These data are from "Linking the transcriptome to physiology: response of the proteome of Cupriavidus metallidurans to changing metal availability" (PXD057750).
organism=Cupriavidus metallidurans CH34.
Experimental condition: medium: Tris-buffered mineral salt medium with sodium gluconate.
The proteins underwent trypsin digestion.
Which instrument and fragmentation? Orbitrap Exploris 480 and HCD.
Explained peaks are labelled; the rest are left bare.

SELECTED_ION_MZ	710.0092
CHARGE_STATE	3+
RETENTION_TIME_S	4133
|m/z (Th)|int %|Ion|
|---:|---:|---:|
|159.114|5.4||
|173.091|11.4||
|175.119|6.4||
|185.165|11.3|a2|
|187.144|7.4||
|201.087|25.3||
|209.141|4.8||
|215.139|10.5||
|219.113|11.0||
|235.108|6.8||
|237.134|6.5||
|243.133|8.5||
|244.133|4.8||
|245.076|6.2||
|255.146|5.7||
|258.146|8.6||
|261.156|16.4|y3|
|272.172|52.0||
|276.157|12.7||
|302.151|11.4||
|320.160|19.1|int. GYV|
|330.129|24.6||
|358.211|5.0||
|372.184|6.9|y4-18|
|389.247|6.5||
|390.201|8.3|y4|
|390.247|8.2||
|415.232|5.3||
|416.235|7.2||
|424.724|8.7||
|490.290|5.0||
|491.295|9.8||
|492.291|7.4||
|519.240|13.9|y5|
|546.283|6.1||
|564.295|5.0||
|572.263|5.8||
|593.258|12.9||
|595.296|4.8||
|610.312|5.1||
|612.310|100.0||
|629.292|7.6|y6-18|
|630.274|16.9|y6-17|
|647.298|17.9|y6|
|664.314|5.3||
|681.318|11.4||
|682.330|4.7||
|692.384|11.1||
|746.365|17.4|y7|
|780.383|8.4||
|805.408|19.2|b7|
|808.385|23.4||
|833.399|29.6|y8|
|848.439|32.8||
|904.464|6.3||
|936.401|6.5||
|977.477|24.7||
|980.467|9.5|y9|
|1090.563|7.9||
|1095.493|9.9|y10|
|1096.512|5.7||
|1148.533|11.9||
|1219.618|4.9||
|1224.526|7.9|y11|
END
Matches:
1. VLKDEGYVEDFSVQEEGGK, probability 99%
Modifications: none | Molecular formula: C93H142N22O35 | Precursor error: +2.3 ppm | Intensity explained: 26% | Bonds covered: 10 of 18 | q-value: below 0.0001 | From protein: Small ribosomal subunit protein uS8 (rpsH, Q1LI51) | Protein positions: 39-57 | Taxon: Cupriavidus metallidurans | Observed mass: 2127.006 Da | Residues the ladder does not order: V1-Y7, G17-K19